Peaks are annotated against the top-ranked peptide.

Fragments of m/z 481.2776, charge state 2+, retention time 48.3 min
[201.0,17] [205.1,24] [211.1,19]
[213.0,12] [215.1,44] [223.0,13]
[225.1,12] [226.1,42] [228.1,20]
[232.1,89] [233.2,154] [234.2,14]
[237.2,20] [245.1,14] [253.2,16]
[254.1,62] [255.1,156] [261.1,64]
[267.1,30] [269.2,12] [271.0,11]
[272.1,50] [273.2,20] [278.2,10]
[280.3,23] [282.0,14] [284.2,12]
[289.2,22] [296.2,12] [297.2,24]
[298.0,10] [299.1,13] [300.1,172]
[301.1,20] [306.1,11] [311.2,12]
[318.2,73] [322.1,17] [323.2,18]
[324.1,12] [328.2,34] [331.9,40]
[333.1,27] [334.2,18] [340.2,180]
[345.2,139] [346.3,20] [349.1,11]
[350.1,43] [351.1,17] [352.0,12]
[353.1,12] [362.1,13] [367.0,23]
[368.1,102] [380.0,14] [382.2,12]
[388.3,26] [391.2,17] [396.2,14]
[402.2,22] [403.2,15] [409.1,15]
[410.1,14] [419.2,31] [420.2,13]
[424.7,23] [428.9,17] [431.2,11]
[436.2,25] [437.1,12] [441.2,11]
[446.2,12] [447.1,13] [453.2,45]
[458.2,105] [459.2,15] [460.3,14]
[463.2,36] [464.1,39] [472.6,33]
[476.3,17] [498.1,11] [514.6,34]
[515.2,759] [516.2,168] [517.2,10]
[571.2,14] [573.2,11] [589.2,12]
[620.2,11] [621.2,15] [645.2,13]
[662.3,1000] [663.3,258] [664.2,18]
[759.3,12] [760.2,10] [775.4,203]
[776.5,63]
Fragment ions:
* 232.1 = y2 +GR
* 345.2 = y3 +L
* 458.2 = y4 +L
* 515.2 = y5 +G
* 662.3 = y6 +F
* 775.4 = y7 +I
* 388.3 = y7 2+
* 300.1 = b3 +GEI
* 215.1 = y2-NH3
* 328.2 = y3-NH3
* 272.1 = a3
* 419.2 = a4
* 459.2 = y4 isotope
* 516.2 = y5 isotope
* 663.3 = y6 isotope
* 776.5 = y7 isotope
Plausible peptides:
  GEIFGLLGR [0.99]
Calculated mass: 960.5393 Da; Mass error: +1.4 ppm; Share of listed intensity explained: 59%; Observed mass: 960.541 Da

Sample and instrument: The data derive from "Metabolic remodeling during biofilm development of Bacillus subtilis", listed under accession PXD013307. Material from Bacillus subtilis subsp. subtilis NCIB 3610 = ATCC 6051 = DSM 10 was analysed. Experimental condition: strain: NCIB 3610; material: pellicle biofilm cells; time: 28 h. The sample was digested using trypsin. Fragmentation by HCD. Fragments were measured at unit resolution, so match them within 0.5 m/z.